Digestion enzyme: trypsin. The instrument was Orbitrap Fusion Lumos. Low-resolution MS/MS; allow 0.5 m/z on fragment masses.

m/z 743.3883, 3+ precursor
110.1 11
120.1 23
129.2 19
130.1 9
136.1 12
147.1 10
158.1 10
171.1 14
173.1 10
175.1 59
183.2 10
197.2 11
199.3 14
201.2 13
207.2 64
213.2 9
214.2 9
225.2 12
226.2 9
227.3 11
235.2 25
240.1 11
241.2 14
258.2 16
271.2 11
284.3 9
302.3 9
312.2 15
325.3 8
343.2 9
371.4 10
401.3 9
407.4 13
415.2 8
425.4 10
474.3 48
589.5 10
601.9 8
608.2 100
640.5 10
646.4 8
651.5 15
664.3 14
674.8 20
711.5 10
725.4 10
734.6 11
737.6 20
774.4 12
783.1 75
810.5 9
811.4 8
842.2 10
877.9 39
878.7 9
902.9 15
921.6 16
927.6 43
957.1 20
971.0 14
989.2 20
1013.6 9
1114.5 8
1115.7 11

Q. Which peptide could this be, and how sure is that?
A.
1. SFGDTRPGNNVRPQLDSVIR [confident]

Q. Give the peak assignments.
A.
y1+: 175.1
y4+: 474.3
y5+: 589.5
y8+: 927.6
y13++: 734.6
y14++: 783.1
y16+++: 608.2
b2+: 235.2
b6+: 664.3
b12++: 651.5
b16++: 877.9
b17++: 921.6
b18++: 971.0
y1-NH3+: 158.1
a2+: 207.2
b6-H2O+ or y17+++: 646.4
precursor-H2O+++: 737.6
Imm-F: 120.1

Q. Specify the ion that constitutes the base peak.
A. m/z 608.2 = y16+++; the last 16 residues (TRPGNNVRPQLDSVIR), charge 3+.